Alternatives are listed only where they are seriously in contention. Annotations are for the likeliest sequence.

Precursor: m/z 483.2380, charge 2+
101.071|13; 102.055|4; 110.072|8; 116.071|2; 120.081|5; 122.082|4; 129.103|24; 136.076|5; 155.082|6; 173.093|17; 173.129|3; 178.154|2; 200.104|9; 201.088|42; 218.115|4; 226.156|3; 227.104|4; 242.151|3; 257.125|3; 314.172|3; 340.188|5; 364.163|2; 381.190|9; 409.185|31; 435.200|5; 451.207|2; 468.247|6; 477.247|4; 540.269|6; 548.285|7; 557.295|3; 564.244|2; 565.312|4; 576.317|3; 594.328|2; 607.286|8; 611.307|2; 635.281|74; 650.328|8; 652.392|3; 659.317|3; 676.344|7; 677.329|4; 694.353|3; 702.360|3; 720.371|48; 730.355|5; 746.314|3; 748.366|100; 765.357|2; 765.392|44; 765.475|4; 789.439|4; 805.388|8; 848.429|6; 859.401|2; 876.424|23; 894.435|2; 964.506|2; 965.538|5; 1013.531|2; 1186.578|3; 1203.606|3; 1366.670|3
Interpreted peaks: 748.366 = b7 | 635.281 = b6 | 720.371 = a7 | 765.392 = y7 | 201.088 = b2 | 409.185 = b4 | 876.424 = b8 | 173.093 = a2 | 101.071 = immonium Q | 200.104 = y2-H2O | 381.190 = a4 | 110.072 = immonium H | 607.286 = a6 | 676.344 = y6-H2O | 540.269 = y5-NH3 | 848.429 = a8 | 468.247 = int(PELQ) | 340.188 = int(PEL) | 730.355 = b7-H2O | 435.200 = int(EAHP) | 218.115 = y2 | 227.104 = int(PE) | 677.329 = y6-NH3 | 102.055 = immonium E | 477.247 = int(HPEL) | 314.172 = y3-NH3 | 694.353 = y6 | 242.151 = int(LQ) | 557.295 = y5 | 894.435 = y8 | 364.163 = int(HPE) | 859.401 = b8-NH3
Best candidate: AEAHPELQA
Posterior probability: 99%
Theoretical neutral mass: 964.4614 Da
Cleavages seen: 7 of 8
Precursor neutral mass: 964.461 Da
Residues whose order the peaks leave open: P5-E6

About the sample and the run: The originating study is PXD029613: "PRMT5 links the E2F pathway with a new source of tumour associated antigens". Organism(s): Homo sapiens. Sample conditions: strain: HCT116; material: colon cancer cells. The spectra come from peptides that were not subjected to protease digestion. The instrument in this experiment was Orbitrap Fusion Lumos.